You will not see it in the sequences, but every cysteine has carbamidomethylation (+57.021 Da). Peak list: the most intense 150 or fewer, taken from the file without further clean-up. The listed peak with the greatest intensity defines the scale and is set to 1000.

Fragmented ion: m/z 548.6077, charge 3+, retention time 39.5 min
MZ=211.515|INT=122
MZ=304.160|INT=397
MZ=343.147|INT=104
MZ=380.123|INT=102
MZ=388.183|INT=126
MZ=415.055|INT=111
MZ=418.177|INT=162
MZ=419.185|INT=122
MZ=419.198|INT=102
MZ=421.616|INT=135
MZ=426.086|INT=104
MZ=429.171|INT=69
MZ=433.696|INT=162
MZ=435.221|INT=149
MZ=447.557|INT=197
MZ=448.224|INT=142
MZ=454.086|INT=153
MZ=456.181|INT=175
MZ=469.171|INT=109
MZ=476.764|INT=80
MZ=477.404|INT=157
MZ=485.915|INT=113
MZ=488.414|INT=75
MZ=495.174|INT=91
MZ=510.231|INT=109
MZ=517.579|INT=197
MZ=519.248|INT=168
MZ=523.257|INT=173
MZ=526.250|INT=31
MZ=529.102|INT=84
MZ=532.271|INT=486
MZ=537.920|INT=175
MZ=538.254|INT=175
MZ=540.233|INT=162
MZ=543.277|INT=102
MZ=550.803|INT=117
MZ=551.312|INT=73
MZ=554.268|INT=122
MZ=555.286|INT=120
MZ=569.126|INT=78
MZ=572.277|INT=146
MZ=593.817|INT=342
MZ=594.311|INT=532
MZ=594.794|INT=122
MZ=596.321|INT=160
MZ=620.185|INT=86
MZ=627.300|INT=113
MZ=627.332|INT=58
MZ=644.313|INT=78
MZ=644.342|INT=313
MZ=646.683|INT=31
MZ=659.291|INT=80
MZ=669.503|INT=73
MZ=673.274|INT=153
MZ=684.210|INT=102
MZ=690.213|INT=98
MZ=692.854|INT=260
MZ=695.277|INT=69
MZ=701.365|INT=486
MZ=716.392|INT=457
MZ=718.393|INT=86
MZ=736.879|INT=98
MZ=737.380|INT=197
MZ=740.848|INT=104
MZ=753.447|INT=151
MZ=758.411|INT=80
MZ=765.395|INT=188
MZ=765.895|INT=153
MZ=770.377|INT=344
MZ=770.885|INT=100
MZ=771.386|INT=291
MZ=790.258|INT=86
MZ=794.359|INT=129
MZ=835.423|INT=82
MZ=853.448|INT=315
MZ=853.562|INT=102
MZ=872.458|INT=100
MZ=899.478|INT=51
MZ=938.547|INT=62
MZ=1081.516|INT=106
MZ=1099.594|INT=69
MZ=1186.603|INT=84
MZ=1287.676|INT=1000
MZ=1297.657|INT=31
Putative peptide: NGANTSFVHALLDER (0.99)
Modifications: none
Molecular formula: C70H110N22O24
Calculated monoisotopic mass: 1642.8063 Da
Error: -3.1 ppm
Matched intensity: 36%
Bond coverage: 11 of 14
Annotated peaks: 1287.676 -> y11, 532.271 -> y4, 701.365 -> y12²⁺, 716.392 -> y6, 304.160 -> y2, 593.817 -> y10²⁺, 853.448 -> y7, 644.342 -> y11²⁺, 692.854 -> y12-NH3²⁺, 765.395 -> y14²⁺, 765.895 -> y14²⁺ 13C, 435.221 -> internal TSFV, 736.879 -> y13²⁺, 1186.603 -> y10, 476.764 -> y8²⁺, 1099.594 -> y9

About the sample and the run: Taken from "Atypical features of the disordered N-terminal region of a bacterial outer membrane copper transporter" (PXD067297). The sample was taken from Caulobacter vibrioides NA1000. Recorded for this sample: strain: NA1000; medium: PYE. Enzyme used for proteolysis: trypsin. Note that the instrument was timsTOF Pro.